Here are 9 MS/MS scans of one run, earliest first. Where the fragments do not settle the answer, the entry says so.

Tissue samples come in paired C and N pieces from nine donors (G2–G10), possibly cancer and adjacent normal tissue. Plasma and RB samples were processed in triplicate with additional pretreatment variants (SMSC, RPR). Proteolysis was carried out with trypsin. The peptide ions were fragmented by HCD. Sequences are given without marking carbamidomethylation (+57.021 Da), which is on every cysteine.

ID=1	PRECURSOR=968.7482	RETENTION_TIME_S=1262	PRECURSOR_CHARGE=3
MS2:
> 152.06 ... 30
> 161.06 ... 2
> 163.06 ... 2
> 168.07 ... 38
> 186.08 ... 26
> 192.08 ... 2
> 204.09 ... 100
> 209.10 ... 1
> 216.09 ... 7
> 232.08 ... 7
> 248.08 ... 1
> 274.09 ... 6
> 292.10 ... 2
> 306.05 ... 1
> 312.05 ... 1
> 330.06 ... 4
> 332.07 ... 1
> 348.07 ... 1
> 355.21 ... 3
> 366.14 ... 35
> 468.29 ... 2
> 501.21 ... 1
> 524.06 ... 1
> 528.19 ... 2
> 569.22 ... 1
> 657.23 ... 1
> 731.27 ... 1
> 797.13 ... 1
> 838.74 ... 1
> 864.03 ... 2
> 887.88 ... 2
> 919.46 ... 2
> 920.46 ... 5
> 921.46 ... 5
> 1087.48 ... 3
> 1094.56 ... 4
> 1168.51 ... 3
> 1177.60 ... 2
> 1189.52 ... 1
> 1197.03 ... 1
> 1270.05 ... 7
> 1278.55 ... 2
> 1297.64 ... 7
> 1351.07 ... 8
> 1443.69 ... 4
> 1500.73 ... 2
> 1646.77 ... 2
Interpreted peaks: y3 +HAK at 355.21 | y4 +I at 468.29 | HexNAc-2H2O oxonium at 168.07 | HexNAc-H2O oxonium at 186.08 | HexNAc oxonium at 204.09 | HexHexNAc oxonium at 366.14 | Hex2HexNAc oxonium at 528.19 | Y0 at 1094.56 | Y1 at 1297.64 | Y1+Fuc at 1443.69 | Y2 at 1500.73 | Y2+Fuc at 1646.77 | internal HA at 209.10
Leading candidate: NYSYVIHAK, glycosylated (about 1810 Da of glycan, composition uncertain) - highly likely, 90%

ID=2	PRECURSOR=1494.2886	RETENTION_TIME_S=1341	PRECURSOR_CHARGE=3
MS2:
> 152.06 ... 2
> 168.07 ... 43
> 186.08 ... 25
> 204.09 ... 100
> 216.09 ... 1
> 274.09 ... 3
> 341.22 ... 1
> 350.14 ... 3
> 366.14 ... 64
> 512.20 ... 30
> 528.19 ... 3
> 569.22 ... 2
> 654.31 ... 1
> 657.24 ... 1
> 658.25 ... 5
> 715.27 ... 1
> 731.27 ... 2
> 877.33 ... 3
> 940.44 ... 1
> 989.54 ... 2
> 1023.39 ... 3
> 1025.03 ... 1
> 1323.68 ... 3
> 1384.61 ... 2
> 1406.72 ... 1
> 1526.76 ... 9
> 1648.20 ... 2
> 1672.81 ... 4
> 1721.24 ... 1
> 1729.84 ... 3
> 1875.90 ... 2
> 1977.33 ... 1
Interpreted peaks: -
Leading candidate: not identified

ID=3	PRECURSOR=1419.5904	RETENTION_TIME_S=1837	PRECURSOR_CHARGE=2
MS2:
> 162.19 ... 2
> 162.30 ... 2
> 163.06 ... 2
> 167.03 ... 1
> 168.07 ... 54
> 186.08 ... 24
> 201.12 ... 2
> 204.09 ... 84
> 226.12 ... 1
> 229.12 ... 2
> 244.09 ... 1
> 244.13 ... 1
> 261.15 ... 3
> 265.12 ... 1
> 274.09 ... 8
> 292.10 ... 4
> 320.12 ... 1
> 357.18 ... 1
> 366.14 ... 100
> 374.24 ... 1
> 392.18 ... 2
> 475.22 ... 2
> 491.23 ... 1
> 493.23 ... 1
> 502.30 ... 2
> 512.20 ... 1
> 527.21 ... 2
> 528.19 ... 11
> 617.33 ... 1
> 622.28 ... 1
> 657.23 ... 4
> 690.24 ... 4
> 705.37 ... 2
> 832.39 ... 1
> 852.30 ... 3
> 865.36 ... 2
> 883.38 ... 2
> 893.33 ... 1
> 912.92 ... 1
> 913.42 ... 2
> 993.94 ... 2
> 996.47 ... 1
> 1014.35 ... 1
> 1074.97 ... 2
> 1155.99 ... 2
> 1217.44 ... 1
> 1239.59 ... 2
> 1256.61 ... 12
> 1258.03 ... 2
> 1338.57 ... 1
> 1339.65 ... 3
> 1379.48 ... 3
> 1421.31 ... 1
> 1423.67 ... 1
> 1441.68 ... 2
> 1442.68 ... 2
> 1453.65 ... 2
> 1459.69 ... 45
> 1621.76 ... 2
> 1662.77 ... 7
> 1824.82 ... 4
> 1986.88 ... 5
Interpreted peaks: y2 +NK at 261.15 | y3 +L at 374.24 | y5 +GA at 502.30 | y6 +D at 617.33 | b2 +DI at 229.12 | b3 +Y at 392.18 | b4 +T at 493.23 | b8 at 883.38 | b9 +L at 996.47 | y2-NH3 at 244.13 | b4-H2O at 475.22 | b5-H2O at 622.28 | a2 at 201.12 | HexNAc-2H2O oxonium at 168.07 | HexNAc-H2O oxonium at 186.08 | HexNAc oxonium at 204.09 | HexHexNAc oxonium at 366.14 | Hex2HexNAc oxonium at 528.19 | Y3^2 at 912.92 | Y4^2 at 993.94 | Y5^2 at 1074.97 | Y0 at 1256.61 | Y1 at 1459.69 | Y2 at 1662.77 | Y3 at 1824.82 | Y4 at 1986.88 | internal DGA at 244.09 | internal YT at 265.12 | internal FDG at 320.12 | internal DGAL at 357.18 | internal YTFD at 527.21 | Y3^2+i at 913.42
Leading candidate: DIYTFDGALNK plus an N-glycan near 1582 Da; its composition is open - highly likely, 90%

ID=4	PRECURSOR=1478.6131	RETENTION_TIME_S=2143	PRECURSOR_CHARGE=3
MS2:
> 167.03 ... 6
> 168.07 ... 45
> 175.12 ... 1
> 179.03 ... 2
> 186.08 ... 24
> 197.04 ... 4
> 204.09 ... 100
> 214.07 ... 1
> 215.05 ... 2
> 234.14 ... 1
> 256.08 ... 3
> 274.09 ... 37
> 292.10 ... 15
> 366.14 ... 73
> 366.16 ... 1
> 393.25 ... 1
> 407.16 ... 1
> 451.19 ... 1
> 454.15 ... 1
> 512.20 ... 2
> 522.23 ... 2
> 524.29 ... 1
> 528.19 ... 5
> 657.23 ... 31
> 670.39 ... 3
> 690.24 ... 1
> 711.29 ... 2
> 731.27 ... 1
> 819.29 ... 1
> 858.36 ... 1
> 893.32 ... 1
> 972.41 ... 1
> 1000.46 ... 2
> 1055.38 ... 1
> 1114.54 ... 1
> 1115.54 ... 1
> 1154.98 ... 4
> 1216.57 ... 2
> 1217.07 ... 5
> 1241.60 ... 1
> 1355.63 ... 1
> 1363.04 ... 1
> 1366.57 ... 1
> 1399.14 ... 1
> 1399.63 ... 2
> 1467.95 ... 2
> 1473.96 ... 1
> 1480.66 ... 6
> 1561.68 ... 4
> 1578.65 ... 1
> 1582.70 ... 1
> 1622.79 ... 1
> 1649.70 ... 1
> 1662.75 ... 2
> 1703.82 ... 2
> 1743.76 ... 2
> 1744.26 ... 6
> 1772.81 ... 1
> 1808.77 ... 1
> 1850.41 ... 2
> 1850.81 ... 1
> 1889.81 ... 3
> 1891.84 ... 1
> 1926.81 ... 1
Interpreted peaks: y3 +FVK at 393.25 | y4 +M at 524.29 | y9 at 1000.46 | y11 +QL at 1241.60 | y16 at 1772.81 | HexNAc-2H2O oxonium at 168.07 | HexNAc-H2O oxonium at 186.08 | HexNAc oxonium at 204.09 | NeuAc-H2O oxonium at 274.09 | NeuAc oxonium at 292.10 | HexHexNAc oxonium at 366.14 | Hex2HexNAc oxonium at 528.19 | HexHexNAcNeuAc oxonium at 657.23 | Y1^2 at 1216.57 | Y3^2 at 1399.14 | Y1^2+i at 1217.07 | Y3^2+i at 1399.63
Leading candidate: TLNQSSDELQLSM(+15.99)GNAMFVK with an N-glycan of about 2205 Da, composition not settled - highly likely, 90%

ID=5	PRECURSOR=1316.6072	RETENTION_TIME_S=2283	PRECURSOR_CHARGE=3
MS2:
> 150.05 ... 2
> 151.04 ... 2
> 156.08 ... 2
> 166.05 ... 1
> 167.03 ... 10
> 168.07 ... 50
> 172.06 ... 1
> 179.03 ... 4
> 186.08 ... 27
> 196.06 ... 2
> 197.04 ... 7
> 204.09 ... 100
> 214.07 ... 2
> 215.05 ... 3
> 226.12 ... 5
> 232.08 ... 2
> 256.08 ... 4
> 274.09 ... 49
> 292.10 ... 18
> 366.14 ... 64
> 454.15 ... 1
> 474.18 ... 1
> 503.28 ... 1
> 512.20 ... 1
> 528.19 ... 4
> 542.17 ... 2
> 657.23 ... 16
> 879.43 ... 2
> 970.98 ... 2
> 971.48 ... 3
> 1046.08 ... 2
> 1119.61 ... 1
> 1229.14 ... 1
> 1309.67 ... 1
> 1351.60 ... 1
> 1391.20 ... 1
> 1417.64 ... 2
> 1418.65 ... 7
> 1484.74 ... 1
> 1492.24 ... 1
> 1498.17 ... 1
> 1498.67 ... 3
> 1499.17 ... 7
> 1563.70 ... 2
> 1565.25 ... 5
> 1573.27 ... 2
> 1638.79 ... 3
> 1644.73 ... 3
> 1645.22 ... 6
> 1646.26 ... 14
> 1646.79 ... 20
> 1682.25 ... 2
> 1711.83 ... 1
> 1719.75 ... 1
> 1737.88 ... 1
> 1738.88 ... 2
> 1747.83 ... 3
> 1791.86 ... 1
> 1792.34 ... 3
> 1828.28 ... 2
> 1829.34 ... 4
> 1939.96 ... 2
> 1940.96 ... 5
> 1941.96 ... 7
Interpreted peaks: -
Leading candidate: no peptide assigned

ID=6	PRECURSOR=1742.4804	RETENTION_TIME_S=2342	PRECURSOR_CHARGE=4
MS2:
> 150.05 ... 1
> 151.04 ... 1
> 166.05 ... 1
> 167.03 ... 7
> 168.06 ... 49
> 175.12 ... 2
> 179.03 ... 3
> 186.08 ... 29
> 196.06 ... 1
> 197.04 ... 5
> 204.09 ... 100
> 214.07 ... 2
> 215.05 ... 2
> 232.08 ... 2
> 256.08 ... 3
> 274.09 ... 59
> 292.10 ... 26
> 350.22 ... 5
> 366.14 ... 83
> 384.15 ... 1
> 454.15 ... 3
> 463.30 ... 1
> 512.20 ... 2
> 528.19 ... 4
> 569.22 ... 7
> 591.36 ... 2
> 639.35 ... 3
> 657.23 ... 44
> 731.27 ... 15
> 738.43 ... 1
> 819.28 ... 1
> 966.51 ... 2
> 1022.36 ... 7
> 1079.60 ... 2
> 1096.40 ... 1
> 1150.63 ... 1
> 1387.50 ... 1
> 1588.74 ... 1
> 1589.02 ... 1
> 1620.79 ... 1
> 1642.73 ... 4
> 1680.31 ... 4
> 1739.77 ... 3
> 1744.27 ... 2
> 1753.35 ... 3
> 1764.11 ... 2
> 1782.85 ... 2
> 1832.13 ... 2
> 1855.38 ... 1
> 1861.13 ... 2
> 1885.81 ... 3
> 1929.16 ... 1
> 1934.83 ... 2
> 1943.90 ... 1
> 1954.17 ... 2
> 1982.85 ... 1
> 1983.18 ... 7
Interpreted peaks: y1 +R at 175.12 | y5 at 639.35 | b3 +VIH at 350.22 | b4 +L at 463.30 | b5 +Q at 591.36 | b6 +F at 738.43 | b8 +NN at 966.51 | b9 +I at 1079.60 | b10 +A at 1150.63 | HexNAc-2H2O oxonium at 168.06 | HexNAc-H2O oxonium at 186.08 | HexNAc oxonium at 204.09 | NeuAc-H2O oxonium at 274.09 | NeuAc oxonium at 292.10 | HexHexNAc oxonium at 366.14 | HexHexNAcFuc oxonium at 512.20 | Hex2HexNAc oxonium at 528.19 | HexHexNAcNeuAc oxonium at 657.23 | Y1^2 at 1680.31 | Y1+Fuc^2 at 1753.35 | Y4^2 at 1943.90
Leading candidate: VIHLQFNNIASITDDTFCKANDTSYIR plus an N-glycan near 3809 Da; its composition is open, taking the precursor as the M+1 isotope peak - highly likely, 90%

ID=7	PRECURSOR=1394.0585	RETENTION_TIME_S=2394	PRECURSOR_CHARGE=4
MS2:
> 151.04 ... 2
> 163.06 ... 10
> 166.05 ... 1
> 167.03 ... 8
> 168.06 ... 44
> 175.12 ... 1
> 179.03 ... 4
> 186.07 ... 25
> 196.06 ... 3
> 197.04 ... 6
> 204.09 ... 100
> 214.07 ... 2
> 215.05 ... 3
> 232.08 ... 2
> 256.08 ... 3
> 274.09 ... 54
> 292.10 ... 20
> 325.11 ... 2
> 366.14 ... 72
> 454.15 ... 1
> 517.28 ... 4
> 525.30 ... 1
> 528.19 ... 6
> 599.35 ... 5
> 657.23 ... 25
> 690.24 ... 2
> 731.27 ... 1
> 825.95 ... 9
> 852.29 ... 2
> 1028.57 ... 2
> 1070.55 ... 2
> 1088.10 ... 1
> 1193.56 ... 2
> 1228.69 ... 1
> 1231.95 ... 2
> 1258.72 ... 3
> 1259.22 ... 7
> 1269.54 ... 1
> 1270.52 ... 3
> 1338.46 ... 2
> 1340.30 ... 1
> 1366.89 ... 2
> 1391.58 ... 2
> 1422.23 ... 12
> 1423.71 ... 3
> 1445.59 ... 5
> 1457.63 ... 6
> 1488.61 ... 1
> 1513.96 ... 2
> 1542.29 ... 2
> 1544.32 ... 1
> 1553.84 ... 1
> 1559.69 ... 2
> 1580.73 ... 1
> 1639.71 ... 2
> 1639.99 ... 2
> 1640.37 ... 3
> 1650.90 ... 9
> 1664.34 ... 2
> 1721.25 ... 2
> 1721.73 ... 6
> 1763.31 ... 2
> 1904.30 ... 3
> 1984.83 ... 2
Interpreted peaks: -
Leading candidate: none found

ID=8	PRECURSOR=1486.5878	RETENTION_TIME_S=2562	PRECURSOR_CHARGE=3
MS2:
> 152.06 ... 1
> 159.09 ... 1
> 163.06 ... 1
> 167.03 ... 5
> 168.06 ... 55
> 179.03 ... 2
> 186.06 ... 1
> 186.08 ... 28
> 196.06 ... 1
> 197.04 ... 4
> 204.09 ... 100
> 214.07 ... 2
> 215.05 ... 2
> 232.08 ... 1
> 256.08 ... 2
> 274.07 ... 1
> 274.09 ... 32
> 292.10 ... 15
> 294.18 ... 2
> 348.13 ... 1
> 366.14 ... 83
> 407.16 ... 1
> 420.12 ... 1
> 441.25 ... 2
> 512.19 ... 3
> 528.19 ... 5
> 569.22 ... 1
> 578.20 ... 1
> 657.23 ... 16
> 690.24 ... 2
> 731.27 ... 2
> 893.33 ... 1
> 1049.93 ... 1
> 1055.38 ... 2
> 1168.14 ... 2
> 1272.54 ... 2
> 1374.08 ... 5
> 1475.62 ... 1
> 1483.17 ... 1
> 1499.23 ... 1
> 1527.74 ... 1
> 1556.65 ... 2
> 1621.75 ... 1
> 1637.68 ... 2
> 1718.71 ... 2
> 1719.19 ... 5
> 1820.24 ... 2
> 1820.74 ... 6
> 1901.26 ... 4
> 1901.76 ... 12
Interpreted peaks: -
Leading candidate: none found

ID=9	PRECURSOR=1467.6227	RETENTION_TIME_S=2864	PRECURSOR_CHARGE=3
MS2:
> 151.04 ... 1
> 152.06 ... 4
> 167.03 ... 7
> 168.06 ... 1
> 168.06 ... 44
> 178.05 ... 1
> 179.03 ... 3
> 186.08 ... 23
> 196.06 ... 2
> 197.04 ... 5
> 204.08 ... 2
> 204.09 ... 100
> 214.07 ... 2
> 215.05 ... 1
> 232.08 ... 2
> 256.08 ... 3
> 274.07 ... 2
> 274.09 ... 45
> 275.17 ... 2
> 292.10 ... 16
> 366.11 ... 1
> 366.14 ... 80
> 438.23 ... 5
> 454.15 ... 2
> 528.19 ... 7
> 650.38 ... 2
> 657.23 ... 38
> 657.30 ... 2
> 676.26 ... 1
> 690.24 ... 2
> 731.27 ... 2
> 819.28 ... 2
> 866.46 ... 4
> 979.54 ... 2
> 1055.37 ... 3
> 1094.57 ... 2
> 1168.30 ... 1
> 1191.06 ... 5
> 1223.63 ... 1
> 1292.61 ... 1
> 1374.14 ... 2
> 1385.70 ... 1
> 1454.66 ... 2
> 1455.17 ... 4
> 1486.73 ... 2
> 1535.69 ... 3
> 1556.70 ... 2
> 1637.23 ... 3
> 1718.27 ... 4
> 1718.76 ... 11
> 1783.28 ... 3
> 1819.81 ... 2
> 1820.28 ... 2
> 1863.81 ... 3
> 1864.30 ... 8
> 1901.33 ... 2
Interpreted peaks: y3 +GAK at 275.17 | y4 +Y at 438.23 | y6 +LV at 650.38 | y8 +SE at 866.46 | y9 +I at 979.54 | y10 +D at 1094.57 | y12 +YQ at 1385.70 | y13 +T at 1486.73 | HexNAc-2H2O oxonium at 168.06 | HexNAc-H2O oxonium at 186.08 | HexNAc oxonium at 204.09 | HexHexNAc oxonium at 366.14 | Hex2HexNAc oxonium at 528.19 | Y1^2 at 1191.06 | Y2^2 at 1292.61 | Y4^2 at 1454.66 | Y5^2 at 1535.69 | Y4^2+i at 1455.17
Leading candidate: SLTFNETYQDISELVYGAK with an N-glycan of about 2223 Da, composition not settled - highly likely, 90%